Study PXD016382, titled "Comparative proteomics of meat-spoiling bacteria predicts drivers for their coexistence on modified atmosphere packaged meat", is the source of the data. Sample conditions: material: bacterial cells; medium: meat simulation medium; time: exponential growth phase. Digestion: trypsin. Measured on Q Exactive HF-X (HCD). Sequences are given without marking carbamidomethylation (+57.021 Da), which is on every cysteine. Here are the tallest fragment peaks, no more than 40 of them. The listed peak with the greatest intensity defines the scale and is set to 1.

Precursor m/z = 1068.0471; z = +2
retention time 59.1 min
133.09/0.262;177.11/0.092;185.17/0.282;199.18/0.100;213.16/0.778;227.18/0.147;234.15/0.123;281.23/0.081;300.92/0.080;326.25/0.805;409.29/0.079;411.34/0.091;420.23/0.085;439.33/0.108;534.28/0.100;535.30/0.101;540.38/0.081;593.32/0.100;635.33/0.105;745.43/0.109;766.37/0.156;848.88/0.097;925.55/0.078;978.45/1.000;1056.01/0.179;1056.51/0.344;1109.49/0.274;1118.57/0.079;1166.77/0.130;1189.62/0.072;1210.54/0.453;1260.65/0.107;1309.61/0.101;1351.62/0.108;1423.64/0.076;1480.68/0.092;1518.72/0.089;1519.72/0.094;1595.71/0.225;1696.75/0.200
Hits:
#1 VILLTN[Deamidated]GNVTMPDMTNWSK	99%
PTMs: deamidation on N6
Molecular formula: C93H151N23O30S2
Calculated monoisotopic mass: 2134.0439 Da
Matched intensity: 73%
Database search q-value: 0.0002
Protein match: Penicillin-binding protein (BTBSAS_30099, A0A1D2KPS3)
Protein positions: 648-666
Organism: Brochothrix thermosphacta
Neutral mass: 2134.080 Da
Order not shown by the fragments: V1-I2, P12-D13, S18-K19
Peak identities: 234.15: y2, 420.23: y3, 534.28: y4, 635.33: y5, 766.37: y6, 978.45: y8, 1109.49: y9, 1210.54: y10, 1309.61: y11, 1423.64: y12, 1480.68: y13, 1595.71: y14, 1696.75: y15, 848.88: y15(2+), 213.16: b2, 326.25: b3, 439.33: b4, 540.38: b5, 925.55: b9, 185.17: a2, 411.34: a4, 199.18: internal IL-CO, 227.18: internal IL